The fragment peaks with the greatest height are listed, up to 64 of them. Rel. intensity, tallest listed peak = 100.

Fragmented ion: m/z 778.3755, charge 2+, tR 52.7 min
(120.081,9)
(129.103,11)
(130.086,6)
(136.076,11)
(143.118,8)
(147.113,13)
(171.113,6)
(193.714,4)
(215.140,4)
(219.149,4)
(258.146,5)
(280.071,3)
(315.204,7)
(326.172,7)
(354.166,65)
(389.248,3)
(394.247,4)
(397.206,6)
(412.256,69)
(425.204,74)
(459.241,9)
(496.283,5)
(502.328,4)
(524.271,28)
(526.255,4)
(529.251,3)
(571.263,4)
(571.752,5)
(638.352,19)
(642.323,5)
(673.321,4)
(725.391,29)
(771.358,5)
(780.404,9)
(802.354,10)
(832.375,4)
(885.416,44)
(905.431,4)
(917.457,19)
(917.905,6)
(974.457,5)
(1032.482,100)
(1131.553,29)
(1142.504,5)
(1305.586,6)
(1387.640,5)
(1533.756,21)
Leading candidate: (pyro)-QELAVFC(cam)SPEPPAK [99%]
Modified residues: cyclisation to pyroglutamate on the N-terminus and carbamidomethylation on C7 | Molecular formula: C70H106N16O22S | Monoisotopic mass: 1554.7388 Da | Precursor mass error: -1.5 ppm | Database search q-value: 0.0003 | From protein: Talin-1 (TLN1, Q9Y490) | Residues: 2155-2168 | Protein's organism: Homo sapiens | Order not fixed by the main ion series: Q1-L3, P9-E10, P12-A13
Ions assigned: {"147.11": "y1", "315.20": "y3", "412.26": "y4", "638.35": "y6", "725.39": "y7", "885.42": "y8", "1032.48": "y9", "1131.55": "y10", "354.17": "b3", "425.20": "b4", "524.27": "b5", "129.10": "y1-H2O", "130.09": "y1-NH3", "394.25": "y4-H2O", "326.17": "a3", "397.21": "a4", "143.12": "int AV-CO", "171.11": "int AV", "120.08": "Imm-F"}

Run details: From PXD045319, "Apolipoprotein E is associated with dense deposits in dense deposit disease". The sample was obtained from Homo sapiens. Conditions of this sample: material: laser-microdissected glomeruli (FFPE kidney biopsy). Digest: trypsin.